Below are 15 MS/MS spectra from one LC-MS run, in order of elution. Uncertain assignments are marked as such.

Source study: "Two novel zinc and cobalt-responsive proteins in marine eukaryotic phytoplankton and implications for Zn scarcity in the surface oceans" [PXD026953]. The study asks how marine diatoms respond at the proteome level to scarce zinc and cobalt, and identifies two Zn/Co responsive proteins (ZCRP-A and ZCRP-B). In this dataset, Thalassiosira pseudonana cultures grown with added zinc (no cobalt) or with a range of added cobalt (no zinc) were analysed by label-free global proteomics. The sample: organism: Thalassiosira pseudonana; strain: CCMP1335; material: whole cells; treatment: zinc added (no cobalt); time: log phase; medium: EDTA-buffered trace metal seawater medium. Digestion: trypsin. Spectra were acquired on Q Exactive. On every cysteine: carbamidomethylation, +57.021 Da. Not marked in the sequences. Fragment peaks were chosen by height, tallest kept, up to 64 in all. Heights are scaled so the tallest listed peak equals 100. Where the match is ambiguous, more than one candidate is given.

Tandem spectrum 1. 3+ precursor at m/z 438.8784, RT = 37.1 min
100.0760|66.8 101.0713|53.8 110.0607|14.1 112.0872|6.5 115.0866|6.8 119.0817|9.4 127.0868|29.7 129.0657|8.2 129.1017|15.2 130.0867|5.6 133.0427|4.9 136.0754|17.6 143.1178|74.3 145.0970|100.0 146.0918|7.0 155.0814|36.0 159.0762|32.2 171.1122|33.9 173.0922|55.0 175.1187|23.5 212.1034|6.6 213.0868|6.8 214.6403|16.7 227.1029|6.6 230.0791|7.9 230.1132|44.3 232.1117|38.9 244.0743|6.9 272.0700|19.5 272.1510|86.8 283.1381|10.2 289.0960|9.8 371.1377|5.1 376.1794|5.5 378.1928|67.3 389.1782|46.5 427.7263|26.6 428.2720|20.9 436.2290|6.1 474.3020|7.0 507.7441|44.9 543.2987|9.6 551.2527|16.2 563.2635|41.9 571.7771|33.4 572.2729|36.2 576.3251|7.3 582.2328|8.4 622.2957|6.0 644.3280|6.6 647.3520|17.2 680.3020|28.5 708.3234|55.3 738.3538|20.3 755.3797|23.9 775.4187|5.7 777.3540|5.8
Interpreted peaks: -
Matches: no confident match

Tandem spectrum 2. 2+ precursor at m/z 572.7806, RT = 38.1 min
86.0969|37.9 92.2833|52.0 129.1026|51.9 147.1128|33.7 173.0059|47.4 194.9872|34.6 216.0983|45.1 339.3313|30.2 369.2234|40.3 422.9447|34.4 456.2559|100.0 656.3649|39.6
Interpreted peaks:
369.2234 y3 +PPR
456.2559 y4 +S
656.3649 y6 +TV
216.0983 b2 +TN
Matches:
* TNSDATVSPPR (confidence 80%)

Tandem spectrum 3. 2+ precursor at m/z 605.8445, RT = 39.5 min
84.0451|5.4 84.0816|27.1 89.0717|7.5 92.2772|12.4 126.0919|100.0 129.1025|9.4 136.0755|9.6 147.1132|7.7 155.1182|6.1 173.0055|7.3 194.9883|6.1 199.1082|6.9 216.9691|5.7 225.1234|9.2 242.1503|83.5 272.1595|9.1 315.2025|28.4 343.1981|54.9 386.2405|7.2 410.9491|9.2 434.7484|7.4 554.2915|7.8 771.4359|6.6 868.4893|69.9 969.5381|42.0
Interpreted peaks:
771.4359 y7
868.4893 y8 +P
434.7484 y8^2+
969.5381 y9 +T
242.1503 b3 +VAA
343.1981 b4 +T
315.2025 a4
199.1082 internal TP
84.0451 Imm-E-H2O
Matches:
* VAATPPSVIEAR (confidence 65%)

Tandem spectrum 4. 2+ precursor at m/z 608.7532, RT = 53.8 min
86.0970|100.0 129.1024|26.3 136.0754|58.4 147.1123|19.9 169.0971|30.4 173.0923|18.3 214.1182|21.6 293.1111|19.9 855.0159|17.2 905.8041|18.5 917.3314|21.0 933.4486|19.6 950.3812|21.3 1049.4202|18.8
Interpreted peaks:
147.1123 y1 +K
293.1111 b2 +EY
129.1024 y1-H2O
86.0970 Imm-L/I
136.0754 Imm-Y
Matches:
* EYDLSDMTDK (confidence 50%)

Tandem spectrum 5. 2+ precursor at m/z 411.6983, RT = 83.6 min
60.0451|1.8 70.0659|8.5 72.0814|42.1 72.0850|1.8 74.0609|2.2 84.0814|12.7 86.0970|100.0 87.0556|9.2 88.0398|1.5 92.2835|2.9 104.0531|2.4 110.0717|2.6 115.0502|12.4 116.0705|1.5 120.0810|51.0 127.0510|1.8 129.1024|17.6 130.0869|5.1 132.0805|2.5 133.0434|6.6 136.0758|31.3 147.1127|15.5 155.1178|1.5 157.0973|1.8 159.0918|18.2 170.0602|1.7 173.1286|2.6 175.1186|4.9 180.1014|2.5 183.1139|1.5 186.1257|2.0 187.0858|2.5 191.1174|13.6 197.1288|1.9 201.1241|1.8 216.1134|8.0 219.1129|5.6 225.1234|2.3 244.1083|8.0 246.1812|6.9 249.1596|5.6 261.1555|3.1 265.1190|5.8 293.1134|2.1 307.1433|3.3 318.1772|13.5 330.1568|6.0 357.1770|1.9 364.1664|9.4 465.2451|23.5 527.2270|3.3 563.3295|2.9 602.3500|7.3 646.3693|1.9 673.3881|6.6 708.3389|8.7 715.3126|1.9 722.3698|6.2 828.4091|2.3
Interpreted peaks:
147.1127 y1 +K
261.1555 y3 +GG
318.1772 y4 +G
465.2451 y5 +F
708.3389 y7 +GW
115.0502 b2 +GG
129.1024 y1-H2O
130.0869 y1-NH3
186.1257 y2-H2O
87.0556 a2
84.0814 Imm-K-NH3
120.0810 Imm-F
159.0918 Imm-W
Matches:
* GGGWFGGGK (confidence 85%)
Bond coverage: 5 of 8; Protein: Uncharacterized protein (THAPSDRAFT_4888, B8C0K9); Residues: 163-171; Order not fixed by the main ion series: G3-W4

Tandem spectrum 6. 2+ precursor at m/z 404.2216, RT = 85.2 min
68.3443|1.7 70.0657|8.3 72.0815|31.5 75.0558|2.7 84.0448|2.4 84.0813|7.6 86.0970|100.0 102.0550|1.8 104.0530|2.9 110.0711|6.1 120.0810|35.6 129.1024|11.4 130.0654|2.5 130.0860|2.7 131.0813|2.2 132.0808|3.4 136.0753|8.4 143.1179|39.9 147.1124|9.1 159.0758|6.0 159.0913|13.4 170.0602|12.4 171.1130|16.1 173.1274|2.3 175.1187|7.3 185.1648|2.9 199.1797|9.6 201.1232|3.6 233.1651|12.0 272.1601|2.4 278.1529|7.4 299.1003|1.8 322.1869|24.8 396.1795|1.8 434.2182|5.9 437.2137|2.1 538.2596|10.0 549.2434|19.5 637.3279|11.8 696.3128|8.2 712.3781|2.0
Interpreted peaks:
175.1187 y1 +R
322.1869 y2 +F
437.2137 y3 +D
538.2596 y4 +T
637.3279 y5 +V
171.1130 b2 +GI
143.1179 a2
173.1274 internal VT-CO
201.1232 internal VT
72.0815 Imm-V
86.0970 Imm-L/I
120.0810 Imm-F
Matches:
* GIVTDFR (confidence 70%)

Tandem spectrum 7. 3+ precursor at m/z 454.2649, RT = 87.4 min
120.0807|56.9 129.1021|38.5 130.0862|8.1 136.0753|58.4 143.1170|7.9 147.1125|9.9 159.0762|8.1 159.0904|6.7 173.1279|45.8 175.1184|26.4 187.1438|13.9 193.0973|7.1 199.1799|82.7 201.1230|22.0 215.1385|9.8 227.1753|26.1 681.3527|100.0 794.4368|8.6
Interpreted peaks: -
Matches: no peptide assigned

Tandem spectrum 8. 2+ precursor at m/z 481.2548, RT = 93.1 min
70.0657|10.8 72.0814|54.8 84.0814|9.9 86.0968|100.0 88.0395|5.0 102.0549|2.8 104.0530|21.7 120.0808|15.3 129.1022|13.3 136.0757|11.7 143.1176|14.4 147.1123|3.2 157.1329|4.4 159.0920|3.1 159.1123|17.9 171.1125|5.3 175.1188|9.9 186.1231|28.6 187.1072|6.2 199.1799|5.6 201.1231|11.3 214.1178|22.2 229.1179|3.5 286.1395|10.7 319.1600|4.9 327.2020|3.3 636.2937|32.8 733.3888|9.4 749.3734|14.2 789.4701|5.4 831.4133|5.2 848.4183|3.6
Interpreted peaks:
147.1123 y1 +K
319.1600 y3 +DG
733.3888 y7
848.4183 y8 +D
229.1179 b2 +LD
286.1395 b3 +G
129.1022 y1-H2O
186.1231 y2-H2O
187.1072 y2-NH3
201.1231 a2
84.0814 Imm-K-NH3
86.0968 Imm-L/I
88.0395 Imm-D
104.0530 Imm-M
Matches:
* LDGMLIDGK (confidence 80%)

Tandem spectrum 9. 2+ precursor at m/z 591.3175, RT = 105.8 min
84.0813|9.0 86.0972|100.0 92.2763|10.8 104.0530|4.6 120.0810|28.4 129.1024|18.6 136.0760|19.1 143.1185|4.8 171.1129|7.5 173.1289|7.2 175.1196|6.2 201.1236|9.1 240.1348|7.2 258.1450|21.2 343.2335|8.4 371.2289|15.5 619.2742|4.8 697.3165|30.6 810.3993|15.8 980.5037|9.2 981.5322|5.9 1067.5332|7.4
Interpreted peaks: -
Matches: unidentified
A peptide near this m/z would explain some peaks: ISGLIYEETR (2+), giving y1 175.1196, b2 201.1236, b3 258.1450, b4 371.2289, y5 697.3165, y6 810.3993, y8 980.5037, y9 1067.5332

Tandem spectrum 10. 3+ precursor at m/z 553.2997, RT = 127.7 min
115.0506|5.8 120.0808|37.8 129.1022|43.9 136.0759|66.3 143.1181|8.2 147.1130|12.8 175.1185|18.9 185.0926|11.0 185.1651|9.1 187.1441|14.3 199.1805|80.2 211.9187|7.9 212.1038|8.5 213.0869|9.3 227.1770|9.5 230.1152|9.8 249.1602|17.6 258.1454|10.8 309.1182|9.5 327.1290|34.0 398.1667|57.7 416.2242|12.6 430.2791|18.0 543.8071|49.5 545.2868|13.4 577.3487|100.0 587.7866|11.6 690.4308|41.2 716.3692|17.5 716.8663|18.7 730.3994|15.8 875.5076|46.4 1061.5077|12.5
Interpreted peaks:
175.1185 y1 +R
545.2868 y4 +PCL
730.3994 y6 +GK
1061.5077 y9 +DSE
587.7866 y10^2+ +I
716.3692 y13^2+ +GVT
227.1770 b2 +II
199.1805 a2
258.1454 internal GVT
716.8663 y13^2+ isotope
Matches:
* IIGVTIDSEGKPCLR (confidence 85%)
Bond coverage: 6 of 14; Order not fixed by the main ion series: G3-T5, D7-E9, G10-K11, P12-L14
Likely co-fragmented peptide: QTNAIFAAIR (2+), giving b2 230.1152, y4 430.2791, y5 577.3487, y6 690.4308, y8 875.5076

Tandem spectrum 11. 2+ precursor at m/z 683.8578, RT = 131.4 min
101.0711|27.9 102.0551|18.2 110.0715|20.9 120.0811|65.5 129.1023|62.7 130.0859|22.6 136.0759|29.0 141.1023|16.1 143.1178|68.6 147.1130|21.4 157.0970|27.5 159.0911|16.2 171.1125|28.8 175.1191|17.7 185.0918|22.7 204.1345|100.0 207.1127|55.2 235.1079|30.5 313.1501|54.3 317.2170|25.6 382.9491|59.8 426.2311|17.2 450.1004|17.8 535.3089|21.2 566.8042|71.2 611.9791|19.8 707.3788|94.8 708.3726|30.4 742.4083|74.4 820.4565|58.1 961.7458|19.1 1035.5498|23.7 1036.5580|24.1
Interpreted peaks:
147.1130 y1 +K
204.1345 y2 +G
317.2170 y3 +L
707.3788 y7
820.4565 y8 +I
1035.5498 y10 +SQ
566.8042 y11^2+ +P
235.1079 b2 +FS
129.1023 y1-H2O
130.0859 y1-NH3
207.1127 a2
143.1178 internal IG-CO
157.0970 internal SP-CO
171.1125 internal IG
185.0918 internal SP
313.1501 internal PSQ
101.0711 Imm-Q
120.0811 Imm-F
1036.5580 y10 isotope
Matches:
* FSPSQIGSM(ox)VLGK (confidence 95%)
Bond coverage: 7 of 12; Protein: Chaperone, heat shock protein 70 (dnaK, B5YMV8); Residues: 148-160; Order not fixed by the main ion series: F1-S2, S4-Q5, G7-V10

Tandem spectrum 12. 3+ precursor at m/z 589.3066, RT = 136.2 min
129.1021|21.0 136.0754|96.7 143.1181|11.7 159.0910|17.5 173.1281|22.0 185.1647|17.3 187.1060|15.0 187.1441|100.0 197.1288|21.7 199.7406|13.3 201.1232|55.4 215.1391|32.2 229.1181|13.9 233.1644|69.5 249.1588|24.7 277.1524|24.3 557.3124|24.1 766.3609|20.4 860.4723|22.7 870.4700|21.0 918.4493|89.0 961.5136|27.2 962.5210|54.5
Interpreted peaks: -
Matches: not identified

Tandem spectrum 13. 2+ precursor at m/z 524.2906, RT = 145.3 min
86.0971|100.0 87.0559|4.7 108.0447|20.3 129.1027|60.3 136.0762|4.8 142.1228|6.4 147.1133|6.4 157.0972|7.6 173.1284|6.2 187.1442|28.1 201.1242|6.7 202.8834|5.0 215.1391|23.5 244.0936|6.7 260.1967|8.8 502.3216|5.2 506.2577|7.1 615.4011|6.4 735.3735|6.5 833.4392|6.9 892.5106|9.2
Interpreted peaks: -
Matches: no reliable match

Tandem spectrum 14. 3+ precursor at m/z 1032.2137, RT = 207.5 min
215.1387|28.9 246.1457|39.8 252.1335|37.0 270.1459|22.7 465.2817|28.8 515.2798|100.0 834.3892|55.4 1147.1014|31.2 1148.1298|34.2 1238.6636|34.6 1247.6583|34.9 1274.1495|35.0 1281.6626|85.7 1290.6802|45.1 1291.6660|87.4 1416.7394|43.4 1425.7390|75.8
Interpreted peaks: -
Matches: no confident match

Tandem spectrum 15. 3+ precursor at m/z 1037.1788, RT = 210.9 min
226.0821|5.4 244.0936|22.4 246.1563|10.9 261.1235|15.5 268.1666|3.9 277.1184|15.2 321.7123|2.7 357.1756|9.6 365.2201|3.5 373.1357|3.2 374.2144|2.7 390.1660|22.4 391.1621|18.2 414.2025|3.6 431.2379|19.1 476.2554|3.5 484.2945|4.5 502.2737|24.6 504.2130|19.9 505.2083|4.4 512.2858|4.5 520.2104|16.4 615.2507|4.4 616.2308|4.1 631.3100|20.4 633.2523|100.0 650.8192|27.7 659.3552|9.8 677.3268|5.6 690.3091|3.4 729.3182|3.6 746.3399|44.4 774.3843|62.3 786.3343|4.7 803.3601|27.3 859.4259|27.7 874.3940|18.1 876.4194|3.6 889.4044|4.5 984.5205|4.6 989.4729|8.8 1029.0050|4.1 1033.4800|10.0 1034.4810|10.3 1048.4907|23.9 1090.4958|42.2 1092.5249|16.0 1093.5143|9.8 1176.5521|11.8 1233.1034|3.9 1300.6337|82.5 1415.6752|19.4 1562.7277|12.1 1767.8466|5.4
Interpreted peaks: -
Matches: unknown